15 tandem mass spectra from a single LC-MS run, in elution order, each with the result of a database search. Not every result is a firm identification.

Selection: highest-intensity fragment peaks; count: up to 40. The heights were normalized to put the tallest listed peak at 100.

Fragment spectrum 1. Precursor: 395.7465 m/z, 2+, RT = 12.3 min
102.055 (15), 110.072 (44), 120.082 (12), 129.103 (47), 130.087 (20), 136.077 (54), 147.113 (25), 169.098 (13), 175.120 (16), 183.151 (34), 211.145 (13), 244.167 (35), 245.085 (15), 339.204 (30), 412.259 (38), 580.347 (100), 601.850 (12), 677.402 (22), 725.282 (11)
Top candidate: no confident match
Observed mass: 789.478 Da

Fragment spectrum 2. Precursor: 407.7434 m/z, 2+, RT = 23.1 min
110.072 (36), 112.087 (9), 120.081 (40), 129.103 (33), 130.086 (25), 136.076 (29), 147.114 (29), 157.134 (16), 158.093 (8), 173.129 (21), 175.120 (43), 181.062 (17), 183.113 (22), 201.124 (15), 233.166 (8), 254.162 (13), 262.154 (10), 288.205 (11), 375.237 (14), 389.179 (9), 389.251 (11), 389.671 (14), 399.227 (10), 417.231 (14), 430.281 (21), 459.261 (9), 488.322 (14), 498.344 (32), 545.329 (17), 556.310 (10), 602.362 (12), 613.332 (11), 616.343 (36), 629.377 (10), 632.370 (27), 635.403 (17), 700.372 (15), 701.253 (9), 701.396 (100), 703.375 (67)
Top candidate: ISGAPTLR, probability 0.80; alternatively none of these, probability 0.20
Observed mass: 813.472 Da
Annotated peaks: 112.087 = imm(R-NH3); 158.093 = y1-NH3+; 173.129 = a2+; 175.120 = y1+; 183.113 = b2-H2O+; 201.124 = b2+; 288.205 = y2+; 389.251 = y3+; 399.227 = precursor-NH3++; 701.396 = y7+

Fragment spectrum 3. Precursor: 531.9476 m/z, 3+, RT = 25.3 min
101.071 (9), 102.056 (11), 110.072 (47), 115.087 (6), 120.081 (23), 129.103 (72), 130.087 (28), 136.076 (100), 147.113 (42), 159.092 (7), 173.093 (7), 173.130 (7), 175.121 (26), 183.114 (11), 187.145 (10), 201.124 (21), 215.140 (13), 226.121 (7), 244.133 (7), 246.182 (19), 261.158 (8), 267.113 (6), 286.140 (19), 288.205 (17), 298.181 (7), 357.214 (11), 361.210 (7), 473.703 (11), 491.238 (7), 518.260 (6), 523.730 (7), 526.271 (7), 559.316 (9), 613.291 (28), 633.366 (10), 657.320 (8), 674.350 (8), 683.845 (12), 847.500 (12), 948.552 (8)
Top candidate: unknown
Observed mass: 1592.821 Da

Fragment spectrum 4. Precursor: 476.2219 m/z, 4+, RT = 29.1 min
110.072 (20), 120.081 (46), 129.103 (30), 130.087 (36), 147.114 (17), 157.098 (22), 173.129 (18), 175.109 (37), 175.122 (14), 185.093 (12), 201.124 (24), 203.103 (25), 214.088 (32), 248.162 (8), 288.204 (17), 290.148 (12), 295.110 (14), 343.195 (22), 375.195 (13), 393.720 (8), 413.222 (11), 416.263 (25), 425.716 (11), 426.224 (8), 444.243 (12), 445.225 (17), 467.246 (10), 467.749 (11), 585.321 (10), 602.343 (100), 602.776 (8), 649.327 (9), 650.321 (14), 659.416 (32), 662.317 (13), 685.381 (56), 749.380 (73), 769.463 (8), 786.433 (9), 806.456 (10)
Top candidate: NEGHFLGSNFHGVTDDR, probability 0.60; alternatively none of these, probability 0.40
Observed mass: 1900.858 Da
Annotated peaks: 110.072 = imm(H); 120.081 = imm(F); 290.148 = y2+; 602.776 = y11++; 662.317 = y6+

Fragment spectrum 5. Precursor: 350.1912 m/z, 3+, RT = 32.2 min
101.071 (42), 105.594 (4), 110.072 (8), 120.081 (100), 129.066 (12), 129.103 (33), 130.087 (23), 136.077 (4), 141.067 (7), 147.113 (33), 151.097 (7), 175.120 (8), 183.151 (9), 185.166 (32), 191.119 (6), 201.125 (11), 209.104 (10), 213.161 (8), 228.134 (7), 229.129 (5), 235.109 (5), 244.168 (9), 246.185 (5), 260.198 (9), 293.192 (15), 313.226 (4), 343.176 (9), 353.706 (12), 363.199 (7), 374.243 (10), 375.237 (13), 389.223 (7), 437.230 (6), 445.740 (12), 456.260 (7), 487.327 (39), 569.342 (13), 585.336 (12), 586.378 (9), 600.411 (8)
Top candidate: none found
Observed mass: 1047.552 Da

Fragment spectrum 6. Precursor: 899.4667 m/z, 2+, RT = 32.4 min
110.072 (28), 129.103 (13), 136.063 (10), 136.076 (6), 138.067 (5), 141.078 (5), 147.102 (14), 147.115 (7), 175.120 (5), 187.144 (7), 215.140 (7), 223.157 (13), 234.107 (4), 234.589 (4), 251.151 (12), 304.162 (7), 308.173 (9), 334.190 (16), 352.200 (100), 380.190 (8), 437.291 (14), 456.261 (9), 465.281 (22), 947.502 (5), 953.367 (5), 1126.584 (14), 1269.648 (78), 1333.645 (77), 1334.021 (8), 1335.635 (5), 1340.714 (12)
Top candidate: LTHIPSGIVVSM(+15.99)QDER, probability 0.90
Cleavages seen: 5 of 15
Species: Saccharomyces cerevisiae
Observed mass: 1796.919 Da
Order not fixed by the main ion series: L1-T2, P5-D14
Annotated peaks: 110.072 = imm(H); 175.120 = y1+; 187.144 = a2+; 215.140 = b2+; 223.157 = int HI-CO; 251.151 = int HI; 304.162 = y2+; 334.190 = b3-H2O+; 352.200 = b3+; 437.291 = a4+; 465.281 = b4+; 1269.648 = y12-CH4SO+; 1333.645 = y12+

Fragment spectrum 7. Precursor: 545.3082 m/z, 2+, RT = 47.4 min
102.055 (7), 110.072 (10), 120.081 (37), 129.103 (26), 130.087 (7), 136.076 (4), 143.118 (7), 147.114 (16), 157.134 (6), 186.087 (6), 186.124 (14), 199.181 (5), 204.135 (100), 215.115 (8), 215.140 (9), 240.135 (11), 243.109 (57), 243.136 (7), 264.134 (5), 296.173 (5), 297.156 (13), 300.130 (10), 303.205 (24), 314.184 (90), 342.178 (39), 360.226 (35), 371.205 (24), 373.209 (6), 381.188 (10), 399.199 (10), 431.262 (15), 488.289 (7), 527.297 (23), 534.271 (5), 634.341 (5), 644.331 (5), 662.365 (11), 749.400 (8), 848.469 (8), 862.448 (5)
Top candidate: unknown
Observed mass: 1088.602 Da

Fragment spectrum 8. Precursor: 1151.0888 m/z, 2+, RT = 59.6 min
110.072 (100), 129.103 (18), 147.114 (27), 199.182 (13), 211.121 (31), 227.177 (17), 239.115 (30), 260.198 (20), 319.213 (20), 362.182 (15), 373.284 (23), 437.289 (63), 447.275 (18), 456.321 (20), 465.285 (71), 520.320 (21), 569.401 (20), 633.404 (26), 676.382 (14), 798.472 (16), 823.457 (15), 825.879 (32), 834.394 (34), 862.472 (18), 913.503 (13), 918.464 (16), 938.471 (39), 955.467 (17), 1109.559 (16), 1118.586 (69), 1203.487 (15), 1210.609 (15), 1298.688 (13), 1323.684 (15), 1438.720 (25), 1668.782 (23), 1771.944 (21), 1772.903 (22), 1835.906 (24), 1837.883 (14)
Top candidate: no confident match
Observed mass: 2300.163 Da

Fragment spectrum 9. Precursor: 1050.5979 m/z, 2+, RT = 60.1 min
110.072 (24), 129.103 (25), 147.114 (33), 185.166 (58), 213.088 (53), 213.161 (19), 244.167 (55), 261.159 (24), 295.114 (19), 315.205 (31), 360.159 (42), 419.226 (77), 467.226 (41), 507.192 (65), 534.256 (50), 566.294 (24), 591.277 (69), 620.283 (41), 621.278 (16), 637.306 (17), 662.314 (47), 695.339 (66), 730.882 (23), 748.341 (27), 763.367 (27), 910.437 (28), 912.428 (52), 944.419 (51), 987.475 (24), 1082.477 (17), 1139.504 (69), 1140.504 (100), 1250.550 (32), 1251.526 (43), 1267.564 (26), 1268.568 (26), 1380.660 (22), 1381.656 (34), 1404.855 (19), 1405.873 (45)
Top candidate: no reliable match
Observed mass: 2099.181 Da

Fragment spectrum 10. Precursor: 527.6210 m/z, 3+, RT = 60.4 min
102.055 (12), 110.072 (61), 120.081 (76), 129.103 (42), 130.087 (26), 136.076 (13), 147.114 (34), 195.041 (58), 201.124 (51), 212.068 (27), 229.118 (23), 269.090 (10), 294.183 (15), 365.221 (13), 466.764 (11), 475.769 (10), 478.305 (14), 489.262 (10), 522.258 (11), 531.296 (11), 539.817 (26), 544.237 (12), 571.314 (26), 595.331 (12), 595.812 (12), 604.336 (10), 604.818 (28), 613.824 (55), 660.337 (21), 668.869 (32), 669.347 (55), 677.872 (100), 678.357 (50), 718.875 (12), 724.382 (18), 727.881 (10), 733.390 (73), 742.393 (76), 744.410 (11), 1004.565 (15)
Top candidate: unassigned
Observed mass: 1579.841 Da

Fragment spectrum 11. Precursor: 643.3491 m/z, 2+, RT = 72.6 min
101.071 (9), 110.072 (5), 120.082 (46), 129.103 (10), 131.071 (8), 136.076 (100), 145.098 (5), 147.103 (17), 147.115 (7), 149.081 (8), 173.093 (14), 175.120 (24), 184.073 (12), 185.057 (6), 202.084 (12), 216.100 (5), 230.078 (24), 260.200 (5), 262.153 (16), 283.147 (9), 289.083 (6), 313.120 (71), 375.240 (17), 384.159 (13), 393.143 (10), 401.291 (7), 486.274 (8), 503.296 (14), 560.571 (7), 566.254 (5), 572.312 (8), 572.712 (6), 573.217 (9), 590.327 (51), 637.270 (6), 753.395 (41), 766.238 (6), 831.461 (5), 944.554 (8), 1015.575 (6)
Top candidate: unassigned
Observed mass: 1284.684 Da

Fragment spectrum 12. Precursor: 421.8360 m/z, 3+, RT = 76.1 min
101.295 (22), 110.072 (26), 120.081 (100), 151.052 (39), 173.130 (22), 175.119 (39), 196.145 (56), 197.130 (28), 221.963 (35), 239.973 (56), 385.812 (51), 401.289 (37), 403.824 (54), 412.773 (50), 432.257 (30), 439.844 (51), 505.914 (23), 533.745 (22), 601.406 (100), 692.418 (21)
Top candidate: no reliable match
Observed mass: 1262.486 Da

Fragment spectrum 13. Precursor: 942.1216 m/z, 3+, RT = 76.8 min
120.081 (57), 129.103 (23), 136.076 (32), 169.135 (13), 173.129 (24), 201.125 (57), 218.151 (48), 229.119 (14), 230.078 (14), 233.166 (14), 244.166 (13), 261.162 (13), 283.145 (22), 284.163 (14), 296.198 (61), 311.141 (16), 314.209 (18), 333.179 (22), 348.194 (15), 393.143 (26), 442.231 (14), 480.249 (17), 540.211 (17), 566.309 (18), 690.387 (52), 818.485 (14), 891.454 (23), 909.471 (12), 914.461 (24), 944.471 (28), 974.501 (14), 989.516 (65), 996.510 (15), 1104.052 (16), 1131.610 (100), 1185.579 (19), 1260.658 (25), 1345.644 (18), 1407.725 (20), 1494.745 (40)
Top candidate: none found
Observed mass: 2823.343 Da

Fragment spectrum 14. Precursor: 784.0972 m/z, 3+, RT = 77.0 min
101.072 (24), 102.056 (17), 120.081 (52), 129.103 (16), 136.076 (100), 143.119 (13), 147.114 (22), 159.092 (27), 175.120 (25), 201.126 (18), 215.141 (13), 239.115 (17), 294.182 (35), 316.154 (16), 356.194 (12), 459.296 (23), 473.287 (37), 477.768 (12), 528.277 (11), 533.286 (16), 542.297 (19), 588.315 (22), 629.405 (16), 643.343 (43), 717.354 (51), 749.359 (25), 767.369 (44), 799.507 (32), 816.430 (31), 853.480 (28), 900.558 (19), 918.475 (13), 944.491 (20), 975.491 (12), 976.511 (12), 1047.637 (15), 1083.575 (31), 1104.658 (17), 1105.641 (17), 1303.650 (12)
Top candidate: none found
Observed mass: 2349.270 Da

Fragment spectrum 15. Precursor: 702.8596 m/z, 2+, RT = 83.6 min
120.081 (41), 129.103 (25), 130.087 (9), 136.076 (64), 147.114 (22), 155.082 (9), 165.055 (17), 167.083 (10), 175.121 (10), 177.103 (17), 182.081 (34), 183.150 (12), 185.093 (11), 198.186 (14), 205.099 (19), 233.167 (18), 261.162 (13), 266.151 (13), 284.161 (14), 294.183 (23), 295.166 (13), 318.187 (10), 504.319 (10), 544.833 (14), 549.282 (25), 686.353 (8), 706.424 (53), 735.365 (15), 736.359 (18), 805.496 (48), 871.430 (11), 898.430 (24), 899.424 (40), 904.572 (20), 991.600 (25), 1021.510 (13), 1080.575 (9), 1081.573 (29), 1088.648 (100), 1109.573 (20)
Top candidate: unassigned
Observed mass: 1403.705 Da

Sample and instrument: Sample from Saccharomyces cerevisiae. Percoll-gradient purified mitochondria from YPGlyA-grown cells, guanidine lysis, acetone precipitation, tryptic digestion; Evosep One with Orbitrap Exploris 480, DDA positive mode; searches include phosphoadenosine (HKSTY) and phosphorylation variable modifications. The sample: material: mitochondria; genotype: fmp40 deletion; method: Orbitrap Exploris 480, DDA positive mode. Proteins were proteolysed with trypsin. The experiment used HCD for fragmentation.